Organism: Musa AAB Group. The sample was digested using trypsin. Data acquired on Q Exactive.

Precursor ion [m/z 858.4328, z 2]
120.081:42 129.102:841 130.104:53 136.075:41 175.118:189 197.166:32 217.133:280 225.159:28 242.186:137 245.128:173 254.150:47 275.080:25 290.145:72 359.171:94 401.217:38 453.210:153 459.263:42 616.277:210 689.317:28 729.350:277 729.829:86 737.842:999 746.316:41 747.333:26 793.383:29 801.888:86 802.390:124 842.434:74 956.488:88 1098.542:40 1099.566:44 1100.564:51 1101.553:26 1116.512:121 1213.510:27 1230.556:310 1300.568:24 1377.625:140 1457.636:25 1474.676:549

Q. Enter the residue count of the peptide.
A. 13 residues long.

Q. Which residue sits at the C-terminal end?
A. It is arginine (R).

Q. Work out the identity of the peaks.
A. 175.118 is y(1), 290.145 is y(2), 453.210 is y(3), 616.277 is y(4), 729.350 is y(5), 842.434 is y(6), 956.488 is y(7), 1116.512 is y(8), 1230.556 is y(9), 1377.625 is y(10), 689.317 is y(10)++, 1474.676 is y(11), 737.842 is y(11)++, 801.888 is y(12)++, 242.186 is b(2), 1457.636 is y(11)-NH3, 793.383 is y(12)-NH3++, 225.159 is b(2)-NH3, 217.133 is internal PF-CO, 245.128 is internal PF, 275.080 is internal NC[+57.0215], 359.171 is internal PFN, 120.081 is F immonium, 136.075 is Y immonium, 802.390 is y(12)++ isotope

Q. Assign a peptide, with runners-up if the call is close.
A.
- LKPFNC[+57.0215]NLLYYDR [99%]